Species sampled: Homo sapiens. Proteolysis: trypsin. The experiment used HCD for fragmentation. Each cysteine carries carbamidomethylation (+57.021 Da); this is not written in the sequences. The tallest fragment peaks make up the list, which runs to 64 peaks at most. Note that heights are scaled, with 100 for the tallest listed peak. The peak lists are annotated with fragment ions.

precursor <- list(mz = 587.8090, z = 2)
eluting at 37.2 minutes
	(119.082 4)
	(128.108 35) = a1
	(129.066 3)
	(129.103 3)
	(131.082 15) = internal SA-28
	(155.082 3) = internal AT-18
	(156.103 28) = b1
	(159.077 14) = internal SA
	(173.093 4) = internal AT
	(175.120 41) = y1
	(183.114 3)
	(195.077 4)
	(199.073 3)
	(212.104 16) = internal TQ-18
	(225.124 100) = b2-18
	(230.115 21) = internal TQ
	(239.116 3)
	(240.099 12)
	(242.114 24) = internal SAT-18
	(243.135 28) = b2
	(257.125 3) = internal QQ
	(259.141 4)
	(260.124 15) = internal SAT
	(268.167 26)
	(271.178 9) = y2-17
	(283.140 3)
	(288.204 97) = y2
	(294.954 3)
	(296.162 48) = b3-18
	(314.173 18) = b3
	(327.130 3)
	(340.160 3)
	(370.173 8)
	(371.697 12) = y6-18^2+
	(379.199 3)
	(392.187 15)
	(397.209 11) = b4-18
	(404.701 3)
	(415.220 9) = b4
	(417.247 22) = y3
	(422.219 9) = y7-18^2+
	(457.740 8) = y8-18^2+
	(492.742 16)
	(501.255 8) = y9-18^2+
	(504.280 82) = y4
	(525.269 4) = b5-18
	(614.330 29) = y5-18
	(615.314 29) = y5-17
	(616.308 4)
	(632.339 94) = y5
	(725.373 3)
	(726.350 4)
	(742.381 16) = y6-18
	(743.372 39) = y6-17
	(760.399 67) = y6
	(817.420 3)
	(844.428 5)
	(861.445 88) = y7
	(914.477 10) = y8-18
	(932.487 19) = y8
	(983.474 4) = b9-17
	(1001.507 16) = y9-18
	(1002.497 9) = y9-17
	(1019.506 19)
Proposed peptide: [Acetyl]-LSATQQSELR
Match probability: 0.99
Monoisotopic mass: 1173.5990 Da | Precursor mass error: +3.8 ppm | Backbone bonds with an ion: 9 of 9